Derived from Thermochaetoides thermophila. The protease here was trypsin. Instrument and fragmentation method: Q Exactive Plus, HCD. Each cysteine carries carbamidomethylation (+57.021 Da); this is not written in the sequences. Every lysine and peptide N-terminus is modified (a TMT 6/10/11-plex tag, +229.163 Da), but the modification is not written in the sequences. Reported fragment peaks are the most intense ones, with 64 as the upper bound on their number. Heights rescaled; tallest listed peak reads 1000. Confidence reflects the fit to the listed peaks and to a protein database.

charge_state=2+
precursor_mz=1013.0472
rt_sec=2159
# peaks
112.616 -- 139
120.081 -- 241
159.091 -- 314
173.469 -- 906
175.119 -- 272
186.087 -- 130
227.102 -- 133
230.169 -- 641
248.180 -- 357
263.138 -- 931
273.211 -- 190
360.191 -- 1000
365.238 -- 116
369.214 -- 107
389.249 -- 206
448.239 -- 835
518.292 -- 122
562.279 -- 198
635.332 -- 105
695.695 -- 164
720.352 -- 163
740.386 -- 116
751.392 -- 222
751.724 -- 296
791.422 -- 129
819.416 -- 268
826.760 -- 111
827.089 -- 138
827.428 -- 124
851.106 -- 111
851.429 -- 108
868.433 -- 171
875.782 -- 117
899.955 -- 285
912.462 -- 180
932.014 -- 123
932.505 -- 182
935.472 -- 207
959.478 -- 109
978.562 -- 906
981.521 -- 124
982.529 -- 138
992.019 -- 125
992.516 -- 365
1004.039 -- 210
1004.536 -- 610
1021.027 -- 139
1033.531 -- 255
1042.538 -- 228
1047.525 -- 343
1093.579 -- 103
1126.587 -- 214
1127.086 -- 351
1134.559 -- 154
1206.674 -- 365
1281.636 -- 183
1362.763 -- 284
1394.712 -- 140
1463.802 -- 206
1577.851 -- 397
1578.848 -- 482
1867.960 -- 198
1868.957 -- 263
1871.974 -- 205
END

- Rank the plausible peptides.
  1. W[+31.9898]NTGVLDSFLIEITR, probability 90%

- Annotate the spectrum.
  978.562 y8
448.239 b1
230.169 whole tag
1004.536 parent-NH3 2+
1578.848 y14 iso1
1577.851 y14
1206.674 y10
1047.525 b7
159.091 Imm-W
1362.763 y12
175.119 y1
819.416 b5
120.081 Imm-F
1004.039 parent-H2O 2+
1463.802 y13
389.249 y3
562.279 b2
1281.636 b9
932.505 b6
720.352 b4
1134.559 b8
1394.712 b10
791.422 a5
518.292 y4
635.332 a3
1093.579 y9

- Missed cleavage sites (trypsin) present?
  None were missed.

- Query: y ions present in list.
  y1, y3, y4, y8, y9, y10, y12, y13 and y14.

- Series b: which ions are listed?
  b1, b2, b4, b5, b6, b7, b8, b9 and b10.

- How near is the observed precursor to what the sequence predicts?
  The theoretical m/z is 1013.0463, which gives an error of +0.8 ppm.